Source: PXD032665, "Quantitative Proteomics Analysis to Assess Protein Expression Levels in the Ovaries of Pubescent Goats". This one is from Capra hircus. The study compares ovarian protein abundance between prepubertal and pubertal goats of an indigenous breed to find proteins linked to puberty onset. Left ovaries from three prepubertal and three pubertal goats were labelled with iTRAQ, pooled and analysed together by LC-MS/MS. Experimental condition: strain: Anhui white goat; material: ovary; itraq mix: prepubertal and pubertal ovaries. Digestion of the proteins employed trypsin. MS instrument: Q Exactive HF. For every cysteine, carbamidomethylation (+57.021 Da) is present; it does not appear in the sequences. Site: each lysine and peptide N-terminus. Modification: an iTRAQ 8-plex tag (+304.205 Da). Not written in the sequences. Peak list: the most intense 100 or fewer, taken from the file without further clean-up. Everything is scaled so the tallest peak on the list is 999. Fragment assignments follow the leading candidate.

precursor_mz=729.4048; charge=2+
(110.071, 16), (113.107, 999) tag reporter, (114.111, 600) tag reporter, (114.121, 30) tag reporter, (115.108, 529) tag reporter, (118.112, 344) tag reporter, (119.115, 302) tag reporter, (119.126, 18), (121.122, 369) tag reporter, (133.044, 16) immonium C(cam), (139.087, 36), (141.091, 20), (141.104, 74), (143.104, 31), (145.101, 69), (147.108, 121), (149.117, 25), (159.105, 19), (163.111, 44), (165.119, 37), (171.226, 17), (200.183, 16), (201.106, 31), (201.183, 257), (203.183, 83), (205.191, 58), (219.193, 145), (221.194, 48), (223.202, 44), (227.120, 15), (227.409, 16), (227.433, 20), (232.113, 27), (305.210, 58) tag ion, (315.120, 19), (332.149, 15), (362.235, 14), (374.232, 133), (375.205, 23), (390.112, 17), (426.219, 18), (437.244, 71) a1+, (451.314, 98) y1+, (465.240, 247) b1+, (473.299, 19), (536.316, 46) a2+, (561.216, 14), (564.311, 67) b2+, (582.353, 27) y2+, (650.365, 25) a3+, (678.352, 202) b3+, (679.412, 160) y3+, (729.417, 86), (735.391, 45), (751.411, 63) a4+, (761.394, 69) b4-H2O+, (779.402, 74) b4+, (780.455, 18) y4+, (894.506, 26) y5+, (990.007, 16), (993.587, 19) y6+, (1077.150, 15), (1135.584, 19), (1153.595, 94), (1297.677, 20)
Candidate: CVNTPMK (confidence 99%)
Molecular formula: C48[13C]14H108N16[15N]2O17S2
Monoisotopic mass: 1456.7992 Da
Matched intensity: 71%
Bond coverage: 6 of 6
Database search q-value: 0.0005
Species: Capra hircus
Order taken from the database: none